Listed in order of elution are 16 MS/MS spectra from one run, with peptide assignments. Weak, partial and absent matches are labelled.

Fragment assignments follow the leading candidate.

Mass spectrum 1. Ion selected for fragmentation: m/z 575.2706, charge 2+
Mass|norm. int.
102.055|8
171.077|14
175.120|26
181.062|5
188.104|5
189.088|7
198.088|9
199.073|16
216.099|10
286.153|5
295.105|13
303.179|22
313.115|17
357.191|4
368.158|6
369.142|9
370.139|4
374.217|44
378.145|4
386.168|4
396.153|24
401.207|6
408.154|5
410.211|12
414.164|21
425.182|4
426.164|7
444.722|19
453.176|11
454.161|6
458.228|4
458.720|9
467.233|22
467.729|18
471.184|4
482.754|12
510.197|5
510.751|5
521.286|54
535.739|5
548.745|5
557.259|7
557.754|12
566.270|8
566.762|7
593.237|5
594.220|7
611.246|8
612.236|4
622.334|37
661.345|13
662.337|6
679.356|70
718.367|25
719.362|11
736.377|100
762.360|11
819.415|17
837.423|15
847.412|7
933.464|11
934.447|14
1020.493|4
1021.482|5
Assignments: y1 +R = 175.120; y2 +Q = 303.179; y3 +A = 374.217; y4 +F = 521.286; y5 +T = 622.334; y6 +G = 679.356; y7 +G = 736.377; y8 +T = 837.423; y10 +S(-h2o)N = 1020.493; y10(2+) = 510.751; b2 +ES(-h2o) = 199.073; b3 +N = 313.115; b4 +T = 414.164; b5 +G = 471.184; y2-17 = 286.153; y3-17 = 357.191; y6-18 = 661.345; y7-18 = 718.367; y8-18 = 819.415; y8-18(2+) = 410.211; y9-18 = 933.464; y9-17 = 934.447; y9-18(2+) = 467.233; y9-17(2+) = 467.729; b2-18 = 181.062; b3-18 = 295.105; b4-18 = 396.153; b5-18 = 453.176; b5-17 = 454.161; b6-18 = 510.197; b7-18 = 611.246; a1 = 102.055; a2 = 171.077; a4 = 386.168; p-18(2+) = 566.270; p-17(2+) = 566.762; internal NT-28 = 188.104; internal NT-18 = 198.088; internal NT = 216.099
Potential peptides:
1. ES(-h2o)NTGGTFAQR, 65%
2. ESNT(-h2o)GGTFAQR, 10%
3. E(-h2o)SNTGGTFAQR, 10%
Localization is not certain.
Protein match: Aldehyde ferredoxin oxidoreductase (C3Y92_00790, A0A4V0YQC8)
Position in protein: 85-95

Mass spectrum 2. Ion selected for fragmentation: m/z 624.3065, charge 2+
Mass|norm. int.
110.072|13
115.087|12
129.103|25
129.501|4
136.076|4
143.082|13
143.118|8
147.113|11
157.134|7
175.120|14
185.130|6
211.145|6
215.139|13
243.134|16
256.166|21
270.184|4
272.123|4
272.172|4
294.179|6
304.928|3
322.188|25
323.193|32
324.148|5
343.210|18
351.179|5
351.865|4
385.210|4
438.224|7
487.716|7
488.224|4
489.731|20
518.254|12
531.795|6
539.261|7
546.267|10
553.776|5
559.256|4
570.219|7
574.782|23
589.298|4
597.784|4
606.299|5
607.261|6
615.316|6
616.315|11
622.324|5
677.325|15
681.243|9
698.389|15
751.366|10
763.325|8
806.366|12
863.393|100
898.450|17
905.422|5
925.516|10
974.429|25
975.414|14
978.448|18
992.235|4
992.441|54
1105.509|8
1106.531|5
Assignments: y1 +K = 147.113; y2 +F = 294.179; y5 +TH(ox)E = 677.325; y6 +E = 806.366; y7 +G = 863.393; y8 +E = 992.441; y9 +I = 1105.509; b2 +AA = 143.082; b3 +I = 256.166; b4 +E = 385.210; y1-18 = 129.103; y4-17 = 559.256; y8-18 = 974.429; y8-17 = 975.414; y8-18(2+) = 487.716; a2 = 115.087; internal AI-28 = 157.134; internal AI = 185.130; internal IE-28 = 215.139; internal IE = 243.134; Imm-H = 110.072
Potential peptides:
1. AAIEGETH(ox)EFK, 70%

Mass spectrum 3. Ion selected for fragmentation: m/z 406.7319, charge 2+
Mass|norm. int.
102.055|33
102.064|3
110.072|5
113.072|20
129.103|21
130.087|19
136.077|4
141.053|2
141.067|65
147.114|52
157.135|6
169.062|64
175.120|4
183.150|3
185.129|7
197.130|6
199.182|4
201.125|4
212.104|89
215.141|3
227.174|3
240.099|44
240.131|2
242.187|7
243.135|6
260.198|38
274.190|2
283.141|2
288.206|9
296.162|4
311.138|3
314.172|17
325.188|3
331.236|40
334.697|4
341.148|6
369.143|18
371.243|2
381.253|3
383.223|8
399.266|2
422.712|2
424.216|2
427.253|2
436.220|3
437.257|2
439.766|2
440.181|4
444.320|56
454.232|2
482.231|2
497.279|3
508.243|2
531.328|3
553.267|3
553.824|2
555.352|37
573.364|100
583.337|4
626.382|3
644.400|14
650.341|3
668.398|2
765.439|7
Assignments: y1 +K = 147.114; y2 +L = 260.198; y3 +A = 331.236; y4 +L = 444.320; y5 +E = 573.364; y6 +A = 644.400; b2 +D(-h2o)A = 169.062; b3 +A = 240.099; b4 +E = 369.143; b5 +L = 482.231; b6 +A = 553.267; y1-18 = 129.103; y1-17 = 130.087; y2-18 = 242.187; y5-18 = 555.352; a2 = 141.067; a3 = 212.104; a4 = 341.148; a5 = 454.232; internal LA-28 = 157.135; internal LA = 185.129; internal EL-28 = 215.141; internal EL = 243.135; internal AEL-18 = 296.162; internal AEL = 314.172; Imm-E = 102.055
Potential peptides:
1. D(-h2o)AAELALK, 90%
Molecular formula: C36H61N9O12
Intensity explained: 84%
Residues whose order the peaks leave open: D1-A2

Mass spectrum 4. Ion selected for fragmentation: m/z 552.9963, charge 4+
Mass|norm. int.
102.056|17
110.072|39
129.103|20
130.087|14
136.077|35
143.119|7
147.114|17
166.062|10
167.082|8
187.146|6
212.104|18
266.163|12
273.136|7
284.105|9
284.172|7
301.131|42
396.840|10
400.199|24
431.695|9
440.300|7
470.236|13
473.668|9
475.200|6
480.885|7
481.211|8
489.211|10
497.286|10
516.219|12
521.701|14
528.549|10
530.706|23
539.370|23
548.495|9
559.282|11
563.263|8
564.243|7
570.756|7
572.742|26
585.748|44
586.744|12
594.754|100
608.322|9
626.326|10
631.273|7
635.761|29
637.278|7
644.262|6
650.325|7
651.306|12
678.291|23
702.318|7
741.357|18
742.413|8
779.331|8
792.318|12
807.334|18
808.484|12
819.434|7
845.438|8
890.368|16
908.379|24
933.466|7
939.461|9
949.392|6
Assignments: none
Potential peptides: no confident match

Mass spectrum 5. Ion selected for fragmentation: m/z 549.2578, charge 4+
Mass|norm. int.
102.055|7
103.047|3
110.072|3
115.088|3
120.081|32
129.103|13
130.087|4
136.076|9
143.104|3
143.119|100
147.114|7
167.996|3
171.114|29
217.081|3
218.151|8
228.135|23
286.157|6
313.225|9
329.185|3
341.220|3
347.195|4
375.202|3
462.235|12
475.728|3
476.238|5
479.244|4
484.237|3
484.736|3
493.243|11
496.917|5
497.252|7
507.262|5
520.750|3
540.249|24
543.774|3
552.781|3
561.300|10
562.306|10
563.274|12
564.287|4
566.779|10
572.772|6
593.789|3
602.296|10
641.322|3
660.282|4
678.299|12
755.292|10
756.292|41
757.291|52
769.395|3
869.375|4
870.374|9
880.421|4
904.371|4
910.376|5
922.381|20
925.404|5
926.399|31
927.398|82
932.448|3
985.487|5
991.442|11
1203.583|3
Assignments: y1 +K = 147.114; y2 +A = 218.151; y3 +E = 347.195; y4 +E = 476.238; y5 +S = 563.274; y6 +D = 678.299; y9 +PS(-h2o)F = 991.442; b8 = 985.487; b8(2+) = 493.243; b9(2+) +F = 566.779; b10 +A = 1203.583; b10(2+) = 602.296; y1-18 = 129.103; y1-17 = 130.087; y3-18 = 329.185; y6-18 = 660.282; b8-18(2+) = 484.237; b10-17(2+) = 593.789; Imm-E = 102.055; Imm-H = 110.072; Imm-F = 120.081; b8-18(2+)+i = 484.736
Potential peptides:
1. LKHFENSEFAPS(-h2o)FDSEEAK, 80%
2. LKHFENSEFAPSFD(-h2o)SEEAK, 5%
Localization is not certain.
Protein match: cytochrome-c3 hydrogenase (C3Y92_13765, A0A4P6HM32)
Position in protein: 240-258

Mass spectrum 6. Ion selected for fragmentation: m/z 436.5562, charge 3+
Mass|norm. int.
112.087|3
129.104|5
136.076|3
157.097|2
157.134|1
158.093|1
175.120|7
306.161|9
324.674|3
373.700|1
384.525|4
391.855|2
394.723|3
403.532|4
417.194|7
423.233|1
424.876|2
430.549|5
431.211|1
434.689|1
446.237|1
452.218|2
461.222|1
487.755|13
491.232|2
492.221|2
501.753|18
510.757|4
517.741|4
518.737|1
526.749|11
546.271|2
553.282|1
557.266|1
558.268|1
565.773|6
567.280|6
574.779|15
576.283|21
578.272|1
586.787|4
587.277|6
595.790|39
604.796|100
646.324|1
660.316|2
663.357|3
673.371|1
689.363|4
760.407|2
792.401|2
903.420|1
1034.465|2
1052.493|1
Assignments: none
Potential peptides: none found

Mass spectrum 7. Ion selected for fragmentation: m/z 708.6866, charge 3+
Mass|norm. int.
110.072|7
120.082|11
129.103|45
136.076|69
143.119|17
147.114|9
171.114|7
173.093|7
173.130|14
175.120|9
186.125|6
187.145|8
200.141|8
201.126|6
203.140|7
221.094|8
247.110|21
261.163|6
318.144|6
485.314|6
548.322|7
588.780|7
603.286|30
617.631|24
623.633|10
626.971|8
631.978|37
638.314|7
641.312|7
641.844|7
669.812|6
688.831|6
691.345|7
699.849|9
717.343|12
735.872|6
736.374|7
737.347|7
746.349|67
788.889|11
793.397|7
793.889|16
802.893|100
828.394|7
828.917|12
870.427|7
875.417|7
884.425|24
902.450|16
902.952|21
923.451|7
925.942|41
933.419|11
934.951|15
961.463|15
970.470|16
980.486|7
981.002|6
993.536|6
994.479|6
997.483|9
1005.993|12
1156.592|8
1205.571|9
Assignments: y1 +K = 147.114; y14(2+) = 793.397; y15(2+) +A = 828.917; y16(2+) +F = 902.450; b2 +YG = 221.094; y1-18 = 129.103; Imm-F = 120.082; Imm-Y = 136.076; y16(2+)+i = 902.952
Potential peptides:
1. YGVFADGGWRPDKPGEFPK isolated at M+1, 90%
Molecular formula: C100H139N25O27
Intensity explained: 21%
Protein match: Uncharacterized protein (C3Y92_18175, A0A4P6HP57)
Position in protein: 191-209
Residues whose order the peaks leave open: Y1-G2, D6-P18

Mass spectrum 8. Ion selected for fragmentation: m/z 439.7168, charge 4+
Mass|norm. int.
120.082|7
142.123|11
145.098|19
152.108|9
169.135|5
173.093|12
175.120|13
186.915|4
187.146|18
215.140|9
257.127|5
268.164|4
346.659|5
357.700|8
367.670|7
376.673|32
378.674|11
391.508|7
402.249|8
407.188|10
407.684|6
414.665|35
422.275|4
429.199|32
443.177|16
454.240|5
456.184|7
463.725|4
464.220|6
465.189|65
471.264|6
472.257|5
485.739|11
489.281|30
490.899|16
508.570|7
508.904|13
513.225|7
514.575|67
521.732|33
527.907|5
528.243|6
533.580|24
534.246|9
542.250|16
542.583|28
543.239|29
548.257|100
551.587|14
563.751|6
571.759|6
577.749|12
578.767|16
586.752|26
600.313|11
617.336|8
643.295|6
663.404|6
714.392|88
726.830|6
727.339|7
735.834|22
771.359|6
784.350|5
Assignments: y1 +R = 175.120; y3 +NI = 402.249; y4 +S = 489.281; y5 +Q = 617.336; y6 +P = 714.392; y6(2+) = 357.700; y9(2+) +FAD(ca) = 543.239; y10(2+) +S = 586.752; y11(2+) +I = 643.295; y13(2+) +AN = 735.834; y14(2+) +A = 771.359; b2 +LT = 215.140; b5 +AAN = 471.264; y4-17 = 472.257; y5-17 = 600.313; y10-18(2+) = 577.749; y13-18(2+) = 726.830; b3-18 = 268.164; a2 = 187.146; internal AAN = 257.127; Imm-F = 120.082
Potential peptides:
1. LTAANISFADPQSNIR, carrying a calcium ion in place of two protons (+37.947 Da) at an undetermined site, 90%
Protein match: Aldehyde ferredoxin oxidoreductase (C3Y92_00790, A0A4V0YQC8)
Position in protein: 167-182

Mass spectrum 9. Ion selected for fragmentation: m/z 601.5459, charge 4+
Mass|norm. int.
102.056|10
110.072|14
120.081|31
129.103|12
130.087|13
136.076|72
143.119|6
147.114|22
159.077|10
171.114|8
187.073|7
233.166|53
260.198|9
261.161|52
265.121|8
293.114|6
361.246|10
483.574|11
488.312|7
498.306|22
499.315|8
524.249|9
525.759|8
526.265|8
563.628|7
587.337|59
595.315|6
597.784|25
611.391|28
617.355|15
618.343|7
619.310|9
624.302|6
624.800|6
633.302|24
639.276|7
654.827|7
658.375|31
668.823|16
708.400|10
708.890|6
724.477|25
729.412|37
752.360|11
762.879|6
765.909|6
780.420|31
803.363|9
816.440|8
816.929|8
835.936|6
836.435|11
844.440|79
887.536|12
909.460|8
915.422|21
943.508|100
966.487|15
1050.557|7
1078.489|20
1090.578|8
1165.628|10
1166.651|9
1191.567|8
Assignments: y1 +K = 147.114; y2 +I = 260.198; y4 +DL = 488.312; y5 +E = 617.355; y6 +Y = 780.420; y7 +E = 909.460; y8 +G = 966.487; b11(2+) = 597.784; b12(2+) +A = 633.302; b13(2+) +A = 668.823; y1-18 = 129.103; y1-17 = 130.087; y9-17(2+) = 525.759; b12-18(2+) = 624.302; b16-18(2+) = 803.363; Imm-E = 102.056; Imm-F = 120.081; Imm-Y = 136.076; y9-17(2+)+i = 526.265; b12-18(2+)+i = 624.800
Potential peptides:
1. VRDGKDGFGFN(deam)AATGEYEDLIK, 80%

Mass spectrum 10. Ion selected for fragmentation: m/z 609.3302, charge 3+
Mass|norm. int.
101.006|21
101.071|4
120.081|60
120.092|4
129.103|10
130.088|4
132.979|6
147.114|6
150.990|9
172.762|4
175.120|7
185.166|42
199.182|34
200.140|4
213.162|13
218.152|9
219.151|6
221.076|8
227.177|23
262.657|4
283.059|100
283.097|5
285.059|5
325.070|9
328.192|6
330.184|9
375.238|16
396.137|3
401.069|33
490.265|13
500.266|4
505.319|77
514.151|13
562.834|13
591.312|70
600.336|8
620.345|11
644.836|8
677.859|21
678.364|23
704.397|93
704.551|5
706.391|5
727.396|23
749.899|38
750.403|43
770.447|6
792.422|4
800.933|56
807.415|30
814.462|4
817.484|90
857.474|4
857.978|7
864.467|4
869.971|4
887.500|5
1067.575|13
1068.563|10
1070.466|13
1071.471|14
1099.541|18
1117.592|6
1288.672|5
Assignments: y1 +K = 147.114; y2 +A = 218.152; y6 = 600.336; y8 +GL = 770.447; y11 +PID(na) = 1117.592; y13 +GN = 1288.672; y13(2+) = 644.836; y15(2+) +PL = 749.899; y16(2+) +D = 807.415; b2 +VI = 213.162; b3 +D = 328.192; y1-18 = 129.103; y1-17 = 130.088; y2-18 = 200.140; a2 = 185.166; y15(2+)+i = 750.403
Potential peptides:
1. VIDPLGNPIDGLGPVEAK + a sodium ion in place of a proton (+21.982 Da) (site open), 40%

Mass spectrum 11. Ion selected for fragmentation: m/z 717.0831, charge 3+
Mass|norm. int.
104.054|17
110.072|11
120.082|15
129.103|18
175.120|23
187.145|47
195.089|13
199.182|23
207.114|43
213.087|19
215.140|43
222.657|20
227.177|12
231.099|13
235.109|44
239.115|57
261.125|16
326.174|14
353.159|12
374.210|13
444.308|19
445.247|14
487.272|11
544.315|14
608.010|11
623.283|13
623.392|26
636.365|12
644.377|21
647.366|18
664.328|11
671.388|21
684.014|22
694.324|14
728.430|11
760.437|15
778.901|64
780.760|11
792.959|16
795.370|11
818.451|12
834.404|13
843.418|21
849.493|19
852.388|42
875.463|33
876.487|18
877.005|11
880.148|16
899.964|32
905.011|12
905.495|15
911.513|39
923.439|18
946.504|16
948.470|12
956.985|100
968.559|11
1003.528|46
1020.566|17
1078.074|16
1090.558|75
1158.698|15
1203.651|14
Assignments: y5 = 623.392; y7 +PE = 849.493; y10 +PVL = 1158.698; y16(2+) = 911.513; y16(3+) = 608.010; b2 +TI = 215.140; y1-18 = 129.103; b9-18(2+) = 487.272; a2 = 187.145; Imm-H = 110.072; Imm-F = 120.082
Potential peptides:
1. TILPFGPQHPVLPEPLH(ox)LK, 25%
2. TILPFGPQHPVLPEP(ox)LHLK, 10%
Localization is not certain.

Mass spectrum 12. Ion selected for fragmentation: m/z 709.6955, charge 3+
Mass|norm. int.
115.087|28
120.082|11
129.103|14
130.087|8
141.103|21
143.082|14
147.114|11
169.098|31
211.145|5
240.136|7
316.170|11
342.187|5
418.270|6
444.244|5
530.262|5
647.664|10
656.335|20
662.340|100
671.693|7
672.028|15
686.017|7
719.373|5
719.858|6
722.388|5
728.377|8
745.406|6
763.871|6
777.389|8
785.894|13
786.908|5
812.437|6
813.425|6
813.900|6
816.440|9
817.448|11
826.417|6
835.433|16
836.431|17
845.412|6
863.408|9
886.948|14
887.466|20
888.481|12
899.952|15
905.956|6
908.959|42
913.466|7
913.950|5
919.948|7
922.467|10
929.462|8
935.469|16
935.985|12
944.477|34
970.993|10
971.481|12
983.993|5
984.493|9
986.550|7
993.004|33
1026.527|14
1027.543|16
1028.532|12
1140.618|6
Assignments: y1 +K = 147.114; y4 +TGI = 418.270; y13(2+) = 728.377; y14(2+) +D = 785.894; y15(2+) +V = 835.433; y16(2+) +F = 908.959; y17(2+) +A = 944.477; y18(2+) +P = 993.004; y18(3+) = 662.340; y19(2+) +A = 1028.532; y19(3+) = 686.017; b2 +AA = 143.082; b3 +P = 240.136; y1-18 = 129.103; y1-17 = 130.087; y8-17 = 922.467; y13-18(2+) = 719.373; y13-17(2+) = 719.858; y15-18(2+) = 826.417; y16-18(2+) = 899.952; y17-18(2+) = 935.469; y18-18(2+) = 983.993; y18-17(2+) = 984.493; a2 = 115.087; internal PAF = 316.170; internal PAFVD = 530.262; Imm-F = 120.082
Potential peptides:
1. AAPAFVDQSTSIQLLETGIK + a calcium ion in place of two protons (+37.947 Da) (site open), 40%

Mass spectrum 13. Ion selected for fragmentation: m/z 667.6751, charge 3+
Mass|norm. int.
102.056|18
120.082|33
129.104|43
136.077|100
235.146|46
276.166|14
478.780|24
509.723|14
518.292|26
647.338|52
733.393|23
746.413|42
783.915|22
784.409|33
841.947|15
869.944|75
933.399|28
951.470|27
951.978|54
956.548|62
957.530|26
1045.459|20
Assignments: none
Potential peptides: no confident match

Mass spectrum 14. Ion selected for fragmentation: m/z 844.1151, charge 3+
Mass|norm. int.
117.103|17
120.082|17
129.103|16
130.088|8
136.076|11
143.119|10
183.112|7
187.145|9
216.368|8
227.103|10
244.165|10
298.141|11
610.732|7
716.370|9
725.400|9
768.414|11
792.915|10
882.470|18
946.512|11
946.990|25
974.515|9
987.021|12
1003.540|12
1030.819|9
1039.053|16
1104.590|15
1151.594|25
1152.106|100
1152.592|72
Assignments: y16(2+) = 882.470; y17(2+) +E = 946.990; y18(2+) +I = 1003.540; y19(2+) +A = 1039.053; y21(2+) +PE = 1152.106; internal PEA = 298.141; Imm-F = 120.082; Imm-Y = 136.076
Potential peptides:
1. VQPEAIEYVN(deam)LLFAPEAGRDAAR, 70%

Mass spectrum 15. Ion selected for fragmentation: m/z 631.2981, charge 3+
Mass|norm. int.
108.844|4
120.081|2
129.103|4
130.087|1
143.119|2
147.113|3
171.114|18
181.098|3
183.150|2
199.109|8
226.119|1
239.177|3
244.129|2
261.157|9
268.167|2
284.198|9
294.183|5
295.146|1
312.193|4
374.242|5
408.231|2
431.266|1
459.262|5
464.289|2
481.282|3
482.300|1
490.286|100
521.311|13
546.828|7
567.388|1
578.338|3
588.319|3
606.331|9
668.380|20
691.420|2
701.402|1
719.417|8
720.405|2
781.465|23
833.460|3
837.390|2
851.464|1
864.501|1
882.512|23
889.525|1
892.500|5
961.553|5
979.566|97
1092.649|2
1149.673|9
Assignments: y16(2+) = 837.390; y4-17 = 459.262; Imm-F = 120.081
Potential peptides:
1. FAAMAEIMGENTAGLSTR and a sodium ion in place of a proton (+21.982 Da), position not fixed by the fragments, 40%

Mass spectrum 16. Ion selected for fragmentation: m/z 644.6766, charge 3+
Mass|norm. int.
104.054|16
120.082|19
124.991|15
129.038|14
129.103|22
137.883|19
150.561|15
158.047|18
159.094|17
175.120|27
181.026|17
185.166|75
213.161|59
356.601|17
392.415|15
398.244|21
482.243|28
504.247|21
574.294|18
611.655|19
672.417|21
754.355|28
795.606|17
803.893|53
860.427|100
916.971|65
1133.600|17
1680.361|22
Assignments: y1 +R = 175.120; y8(2+) = 504.247; y12(2+) = 754.355; y13(2+) +V = 803.893; y14(2+) +I = 860.427; y15(2+) +L = 916.971; y15(3+) = 611.655; b2 +VL = 213.161; a2 = 185.166
Potential peptides:
1. VLIVEELEPVLENEIR plus a calcium ion in place of two protons (+37.947 Da), site not determined, 40%

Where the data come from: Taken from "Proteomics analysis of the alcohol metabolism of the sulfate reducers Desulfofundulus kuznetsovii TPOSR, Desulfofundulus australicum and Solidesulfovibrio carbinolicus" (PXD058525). Recorded for this sample: material: cells; genotype: wild type; treatment: electron donor: methanol; dose: 20 mM; medium: sulfate basal medium with cobalt and vitamin B12; time: mid-exponential phase. Digestion: trypsin. For these measurements the instrument was Orbitrap Exploris 480 and fragmentation was done by HCD.